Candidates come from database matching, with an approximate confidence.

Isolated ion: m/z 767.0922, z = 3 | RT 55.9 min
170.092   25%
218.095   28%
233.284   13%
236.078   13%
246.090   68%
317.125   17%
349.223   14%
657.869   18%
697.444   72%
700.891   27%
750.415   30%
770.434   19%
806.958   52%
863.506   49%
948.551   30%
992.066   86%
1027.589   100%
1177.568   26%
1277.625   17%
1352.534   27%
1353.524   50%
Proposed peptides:
- NMASGLLLVSGPFSLN(deam)GVPLRR (strong)
Formula: C102H171N29O29S
Calculated monoisotopic mass: 2298.2518 Da
Share of listed intensity explained: 73%
Protein match: Large ribosomal subunit protein eL6 (NEZAVI_LOCUS12975, A0A9P0HM39)
Location: 143-164
Protein's organism: Nezara viridula
Observed mass: 2298.255 Da
Peaks accounted for: 218.10 a(2) | 246.09 b(2) | 317.13 b(3) | 349.22 y(6)^2 | 697.44 y(6) | 700.89 y(13)^2 | 750.42 y(14)^2 | 806.96 y(15)^2 | 863.51 y(16)^2 | 948.55 y(18)^2 | 992.07 y(19)^2 | 1027.59 y(20)^2

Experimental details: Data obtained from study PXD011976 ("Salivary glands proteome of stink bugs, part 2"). Origin (species): Nezara viridula. Experimental condition: material: salivary glands; sex and stage: mature female; extract: soluble protein extract, trypsin digest. Peptides were generated by digestion with trypsin. Note that the instrument was Q Exactive Plus.